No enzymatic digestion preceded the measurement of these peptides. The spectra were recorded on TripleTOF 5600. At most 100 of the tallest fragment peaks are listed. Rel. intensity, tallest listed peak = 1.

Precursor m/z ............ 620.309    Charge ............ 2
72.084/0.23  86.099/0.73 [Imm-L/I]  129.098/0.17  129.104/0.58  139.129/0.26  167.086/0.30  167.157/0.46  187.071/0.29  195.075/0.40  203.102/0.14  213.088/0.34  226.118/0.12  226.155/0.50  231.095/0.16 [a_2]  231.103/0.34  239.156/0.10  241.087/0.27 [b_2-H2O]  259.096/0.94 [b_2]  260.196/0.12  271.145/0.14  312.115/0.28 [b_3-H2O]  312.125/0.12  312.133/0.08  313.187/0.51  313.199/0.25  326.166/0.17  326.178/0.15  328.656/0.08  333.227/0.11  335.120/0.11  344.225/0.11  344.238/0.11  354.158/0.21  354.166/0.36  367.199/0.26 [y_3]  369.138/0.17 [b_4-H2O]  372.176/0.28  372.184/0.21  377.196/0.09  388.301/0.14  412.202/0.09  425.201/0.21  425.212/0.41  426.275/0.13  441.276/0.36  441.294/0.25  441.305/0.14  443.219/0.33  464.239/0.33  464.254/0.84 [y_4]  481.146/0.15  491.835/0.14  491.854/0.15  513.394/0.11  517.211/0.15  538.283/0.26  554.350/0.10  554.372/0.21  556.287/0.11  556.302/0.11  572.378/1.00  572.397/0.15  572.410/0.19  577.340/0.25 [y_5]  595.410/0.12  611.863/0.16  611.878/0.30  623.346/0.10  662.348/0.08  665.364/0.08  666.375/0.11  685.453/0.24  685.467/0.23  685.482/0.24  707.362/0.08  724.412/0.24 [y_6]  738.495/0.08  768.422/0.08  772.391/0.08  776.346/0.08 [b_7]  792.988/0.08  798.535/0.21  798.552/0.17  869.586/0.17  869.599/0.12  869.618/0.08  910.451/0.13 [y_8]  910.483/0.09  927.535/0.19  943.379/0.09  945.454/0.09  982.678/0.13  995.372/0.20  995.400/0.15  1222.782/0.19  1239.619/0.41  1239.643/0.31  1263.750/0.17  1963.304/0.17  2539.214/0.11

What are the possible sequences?
EEAGEFLPKGY (confidence 0.90)
Likely interfering peptide: EEIAIIPSKKL/2 at m/z 620.88, with b_4 443.219, b_5 556.302, y_5 572.378, y_6 685.467, y_7 798.552, y_8 869.586, y_9 982.678